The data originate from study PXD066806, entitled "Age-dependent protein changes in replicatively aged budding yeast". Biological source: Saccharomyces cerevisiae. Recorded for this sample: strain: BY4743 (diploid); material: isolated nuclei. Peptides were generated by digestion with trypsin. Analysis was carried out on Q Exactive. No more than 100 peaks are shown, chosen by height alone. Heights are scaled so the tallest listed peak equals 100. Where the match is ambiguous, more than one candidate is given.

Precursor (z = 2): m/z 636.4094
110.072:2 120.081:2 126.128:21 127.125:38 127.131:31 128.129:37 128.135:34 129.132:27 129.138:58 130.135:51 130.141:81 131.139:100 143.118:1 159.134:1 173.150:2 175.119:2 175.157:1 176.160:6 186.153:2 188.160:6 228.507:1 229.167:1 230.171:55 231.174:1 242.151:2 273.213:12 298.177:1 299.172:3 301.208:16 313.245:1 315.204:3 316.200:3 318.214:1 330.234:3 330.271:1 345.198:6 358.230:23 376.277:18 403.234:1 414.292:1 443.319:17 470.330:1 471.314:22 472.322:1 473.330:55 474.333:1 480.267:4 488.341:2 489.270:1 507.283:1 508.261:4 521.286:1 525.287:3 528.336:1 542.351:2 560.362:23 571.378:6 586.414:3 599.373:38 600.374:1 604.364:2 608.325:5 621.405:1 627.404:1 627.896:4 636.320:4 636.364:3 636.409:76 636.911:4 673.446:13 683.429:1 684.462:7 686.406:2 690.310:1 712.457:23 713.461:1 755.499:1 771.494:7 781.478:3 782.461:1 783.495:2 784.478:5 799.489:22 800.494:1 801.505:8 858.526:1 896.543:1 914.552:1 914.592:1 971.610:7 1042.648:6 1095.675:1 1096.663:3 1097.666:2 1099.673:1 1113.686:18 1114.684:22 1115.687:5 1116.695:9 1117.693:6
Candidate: (tmt)-ALNASLPK(tmt)
Certainty: moderate
Observed mass: 1270.804 Da
Fragment matches:
* 126.128 = reporter ion
* 127.125 = reporter ion
* 127.131 = reporter ion
* 128.129 = reporter ion
* 128.135 = reporter ion
* 129.132 = reporter ion
* 129.138 = reporter ion
* 130.135 = reporter ion
* 130.141 = reporter ion
* 131.139 = reporter ion
* 230.171 = intact tag
* 231.174 = intact tag 13C
* 273.213 = a1
* 298.177 = internal SLP
* 299.172 = internal LNA
* 301.208 = b1
* 376.277 = y1
* 414.292 = b2
* 473.330 = y2
* 474.333 = y2 13C
* 528.336 = b3
* 571.378 = a4
* 586.414 = y3
* 599.373 = b4
* 600.374 = b4 13C
* 627.404 = precursor-18(2+)
* 627.896 = precursor-17(2+)
* 636.409 = precursor(2+)
* 636.911 = precursor(2+) 13C
* 673.446 = y4
* 686.406 = b5
* 771.494 = a6
* 781.478 = b6-18
* 782.461 = b6-17
* 799.489 = b6
* 800.494 = b6 13C
* 858.526 = y6
* 896.543 = b7
* 971.610 = y7